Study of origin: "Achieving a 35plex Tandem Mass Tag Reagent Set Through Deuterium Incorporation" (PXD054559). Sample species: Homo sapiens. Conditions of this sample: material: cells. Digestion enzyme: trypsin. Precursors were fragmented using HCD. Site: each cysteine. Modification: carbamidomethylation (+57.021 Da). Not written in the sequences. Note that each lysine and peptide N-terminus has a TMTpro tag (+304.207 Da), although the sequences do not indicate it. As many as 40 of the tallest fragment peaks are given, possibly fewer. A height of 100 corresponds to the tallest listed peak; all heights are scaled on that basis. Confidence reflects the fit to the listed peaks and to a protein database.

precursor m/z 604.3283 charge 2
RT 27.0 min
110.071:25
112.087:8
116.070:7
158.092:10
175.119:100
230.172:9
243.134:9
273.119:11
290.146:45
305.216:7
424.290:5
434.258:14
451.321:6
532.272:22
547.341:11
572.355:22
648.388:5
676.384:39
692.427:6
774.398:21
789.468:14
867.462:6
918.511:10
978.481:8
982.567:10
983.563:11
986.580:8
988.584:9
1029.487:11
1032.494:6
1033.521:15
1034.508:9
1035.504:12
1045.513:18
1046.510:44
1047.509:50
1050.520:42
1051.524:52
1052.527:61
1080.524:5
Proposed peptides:
  ELELEDR [0.99]
Mods: only the fixed ones | Calculated mass: 1206.6417 Da | Mass error: +0.3 ppm | Bonds covered: 6 of 6 | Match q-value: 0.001 | Species: Homo sapiens
Marked peaks:
110.071:25 <unassigned>
112.087:8 <imm(R-NH3)>
116.070:7 <unassigned>
158.092:10 <y1-NH3>
175.119:100 <y1>
230.172:9 <unassigned>
243.134:9 <internal LE>
273.119:11 <y2-NH3>
290.146:45 <y2>
305.216:7 <intact tag>
424.290:5 <unassigned>
434.258:14 <b1>
451.321:6 <unassigned>
532.272:22 <y4>
547.341:11 <b2>
572.355:22 <unassigned>
648.388:5 <a3>
676.384:39 <b3>
692.427:6 <unassigned>
774.398:21 <y6>
789.468:14 <b4>
867.462:6 <unassigned>
918.511:10 <b5>
978.481:8 <unassigned>
982.567:10 <unassigned>
983.563:11 <unassigned>
986.580:8 <unassigned>
988.584:9 <unassigned>
1029.487:11 <unassigned>
1032.494:6 <unassigned>
1033.521:15 <unassigned>
1034.508:9 <unassigned>
1035.504:12 <unassigned>
1045.513:18 <unassigned>
1046.510:44 <unassigned>
1047.509:50 <unassigned>
1050.520:42 <unassigned>
1051.524:52 <unassigned>
1052.527:61 <unassigned>
1080.524:5 <unassigned>